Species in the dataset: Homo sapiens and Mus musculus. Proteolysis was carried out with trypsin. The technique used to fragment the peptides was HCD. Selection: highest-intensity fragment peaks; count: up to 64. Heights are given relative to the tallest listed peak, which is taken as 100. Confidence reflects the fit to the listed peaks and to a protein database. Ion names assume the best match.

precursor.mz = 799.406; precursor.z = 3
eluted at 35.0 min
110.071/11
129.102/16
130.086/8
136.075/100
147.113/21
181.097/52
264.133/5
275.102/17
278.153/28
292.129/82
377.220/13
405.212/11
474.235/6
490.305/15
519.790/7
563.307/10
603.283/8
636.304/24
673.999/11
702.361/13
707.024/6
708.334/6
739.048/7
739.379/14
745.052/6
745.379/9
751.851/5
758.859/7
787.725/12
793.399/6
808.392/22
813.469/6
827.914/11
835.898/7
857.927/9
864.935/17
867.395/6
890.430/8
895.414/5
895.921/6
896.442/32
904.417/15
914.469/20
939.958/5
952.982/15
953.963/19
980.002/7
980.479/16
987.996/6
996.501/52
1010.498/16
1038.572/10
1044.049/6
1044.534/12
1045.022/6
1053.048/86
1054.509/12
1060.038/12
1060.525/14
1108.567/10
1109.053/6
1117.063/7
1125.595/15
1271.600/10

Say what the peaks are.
{"147.11": "y1 +K", "278.15": "y2 +M", "377.22": "y3 +V", "490.31": "y4 +L", "813.47": "y7 +SHV", "1038.57": "y9 +PQ", "519.79": "y9^2", "563.31": "y10^2 +S", "827.91": "y14^2", "896.44": "y15^2 +H", "952.98": "y16^2 +I", "996.50": "y17^2 +S", "1053.05": "y18^2 +L", "702.36": "y18^3", "1117.06": "y19^2 +Q", "745.05": "y19^3", "292.13": "b2 +YQ", "405.21": "b3 +L", "1271.60": "b10", "636.30": "b10^2", "835.90": "b14^2", "904.42": "b15^2 +H", "953.96": "b16^2 +V", "1010.50": "b17^2 +L", "1060.04": "b18^2 +V", "129.10": "y1-H2O", "130.09": "y1-NH3", "988.00": "y17-NH3^2", "1044.05": "y18-H2O^2", "1044.53": "y18-NH3^2", "275.10": "b2-NH3", "474.24": "b4-H2O", "895.41": "b15-H2O^2", "264.13": "a2", "793.40": "prec-H2O^3", "110.07": "immonium H", "136.08": "immonium Y", "895.92": "b15-H2O^2+i"}

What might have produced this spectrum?
1. YQLSIHEREDSPQSHVLVMK - secure